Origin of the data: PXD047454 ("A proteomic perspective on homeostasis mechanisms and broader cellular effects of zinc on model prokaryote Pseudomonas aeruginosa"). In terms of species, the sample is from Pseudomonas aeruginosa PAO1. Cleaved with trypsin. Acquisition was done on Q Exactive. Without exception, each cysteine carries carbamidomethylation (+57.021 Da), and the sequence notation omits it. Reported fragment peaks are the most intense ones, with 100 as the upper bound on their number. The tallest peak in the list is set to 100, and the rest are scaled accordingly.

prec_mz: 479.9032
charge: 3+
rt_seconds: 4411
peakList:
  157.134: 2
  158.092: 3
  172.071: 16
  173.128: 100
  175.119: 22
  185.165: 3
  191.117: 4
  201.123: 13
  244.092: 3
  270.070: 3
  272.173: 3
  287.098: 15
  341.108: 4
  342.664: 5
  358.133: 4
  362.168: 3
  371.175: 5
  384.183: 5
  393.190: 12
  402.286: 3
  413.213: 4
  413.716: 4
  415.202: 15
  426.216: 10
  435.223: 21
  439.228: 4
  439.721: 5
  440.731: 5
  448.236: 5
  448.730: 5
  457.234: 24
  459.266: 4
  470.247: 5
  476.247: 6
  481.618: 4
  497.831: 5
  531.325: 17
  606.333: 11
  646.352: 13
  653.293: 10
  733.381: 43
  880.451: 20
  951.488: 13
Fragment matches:
ion	m/z
y1	175.119
y3	402.286
y4	531.325
y5	646.352
y6	733.381
y7	880.451
y7²⁺	440.731
y8	951.488
y8²⁺	476.247
b2	201.123
y1-NH3	158.092
a2	173.128
int. NG	172.071
int. GDA	244.092
int. NGD	287.098
int. NGDA	358.133
Matches:
- SINGDAFSDEVKR (99%)
Mods: none | Chemical formula: C60H96N18O23 | Calculated mass: 1436.6896 Da | Intensity explained: 62% | Bonds covered: 8 of 12 | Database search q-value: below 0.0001 | Neutral mass: 1436.688 Da | Order taken from the database: S1-I2, N3-D5, V11-K12